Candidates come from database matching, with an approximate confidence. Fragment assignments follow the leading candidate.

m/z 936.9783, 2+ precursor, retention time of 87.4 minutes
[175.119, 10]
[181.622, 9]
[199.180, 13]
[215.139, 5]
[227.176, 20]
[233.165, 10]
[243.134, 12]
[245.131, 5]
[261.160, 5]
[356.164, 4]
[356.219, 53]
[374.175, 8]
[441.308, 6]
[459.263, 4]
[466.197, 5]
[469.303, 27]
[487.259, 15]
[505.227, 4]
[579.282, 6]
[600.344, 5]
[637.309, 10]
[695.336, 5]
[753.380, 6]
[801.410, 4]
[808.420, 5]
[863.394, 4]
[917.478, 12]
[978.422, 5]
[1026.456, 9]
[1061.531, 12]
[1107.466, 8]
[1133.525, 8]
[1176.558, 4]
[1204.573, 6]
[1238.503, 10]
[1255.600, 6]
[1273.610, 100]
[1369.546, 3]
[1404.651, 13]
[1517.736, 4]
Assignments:
* 1273.610 = y12
* 356.219 = b3
* 469.303 = b4
* 227.176 = b2
* 487.259 = IELM internal
* 1404.651 = y13
* 199.180 = a2
* 917.478 = y8
* 243.134 = IE internal
* 1061.531 = y10
* 637.309 = y12²⁺
* 374.175 = ELM internal
* 441.308 = a4
* 579.282 = y5
* 1255.600 = y12-H2O
* 215.139 = IE-CO internal
* 466.197 = y4
* 245.131 = LM internal
* 600.344 = b5
* 1517.736 = y14
* 1176.558 = y11
* 356.164 = ELM-H2O internal
Likeliest peptide: IIELMPDGSPQIICDTK, secure
Mods: none
Elemental formula: C81H137N19O27S2
Calculated mass: 1871.9373 Da
Precursor error: +2.5 ppm
Share of listed intensity explained: 75%
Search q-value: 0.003
Neutral mass: 1871.942 Da

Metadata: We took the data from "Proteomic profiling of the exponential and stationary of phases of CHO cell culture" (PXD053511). Species sampled: Cricetulus griseus. Experimental condition: strain: CHO-K1GS (non-antibody producing); material: cell pellet; medium: CD FortiCHO with 4 mM L-glutamine; treatment: cycloheximide before harvest; dose: 100 µg/ml for 5 min; time: 96 h (exponential phase). Proteins were proteolysed with trypsin. The spectra come from Orbitrap Eclipse, and fragmentation was by HCD.